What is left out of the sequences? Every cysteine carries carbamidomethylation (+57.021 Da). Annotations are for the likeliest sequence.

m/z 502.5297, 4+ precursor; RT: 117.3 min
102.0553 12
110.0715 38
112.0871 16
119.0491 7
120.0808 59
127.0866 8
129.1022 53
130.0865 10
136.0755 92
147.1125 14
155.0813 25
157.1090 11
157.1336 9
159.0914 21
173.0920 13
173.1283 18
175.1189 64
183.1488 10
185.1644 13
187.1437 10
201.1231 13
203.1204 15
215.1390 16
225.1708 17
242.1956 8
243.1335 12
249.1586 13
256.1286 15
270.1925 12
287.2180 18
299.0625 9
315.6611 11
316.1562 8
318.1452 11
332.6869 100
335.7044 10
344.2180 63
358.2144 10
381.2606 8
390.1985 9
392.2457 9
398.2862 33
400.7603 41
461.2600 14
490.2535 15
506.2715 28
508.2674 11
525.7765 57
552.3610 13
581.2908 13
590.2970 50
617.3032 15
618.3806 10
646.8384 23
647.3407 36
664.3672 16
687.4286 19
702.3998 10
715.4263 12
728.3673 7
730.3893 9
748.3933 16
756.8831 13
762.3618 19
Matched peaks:
  175.12 y1 +R
  664.37 y4 +WFR
  332.69 y4^2+
  390.20 y5^2+ +D
  490.25 y7^2+ +TV
  525.78 y8^2+ +A
  590.30 y9^2+ +E
  646.84 y10^2+ +L
  728.37 y11^2+ +Y
  756.88 y12^2+ +G
  270.19 b2 +RL
  398.29 b3 +K
  552.36 b5 +PG
  715.43 b6 +Y
  358.21 b6^2+
  157.11 y1-H2O
  461.26 y3-NH3
  647.34 y4-NH3
  762.36 y5-NH3
  581.29 y9-H2O^2+
  127.09 b2-NH3^2+
  381.26 b3-NH3
  242.20 a2
  687.43 a6
  155.08 internal-PG
  173.09 internal-AT
  173.13 internal-TV-CO
  201.12 internal-TV
  215.14 internal-LE-CO
  243.13 internal-LE
  318.15 internal-PGY
  102.06 imm E
  112.09 imm R-NH3
  120.08 imm F
  136.08 imm Y
  159.09 imm W
Rank 1: RLKPGYLEATVDWFRR (0.99)
Elemental formula: C93H143N27O23
Precursor error: +2.3 ppm
Matched intensity: 64%
Protein: Inorganic pyrophosphatase (PPA1, Q15181)
Observed mass: 2006.090 Da
Stretches of unproven order: R1-L2, T10-V11, W13-R15

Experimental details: Sample organism: Homo sapiens. Cells fractionated into secreted, cytoplasmic and nuclear fractions; proteins digested for bottom-up data-dependent LC-MS/MS on a Q Exactive Orbitrap; MaxQuant label-free quantification. Sample conditions: material: primary fibroblasts; treatment: untreated control; extract: cytoplasmic fraction; method: LC-MS/MS data-dependent, Q Exactive, label-free. enzyme=trypsin. Acquired with HCD fragmentation.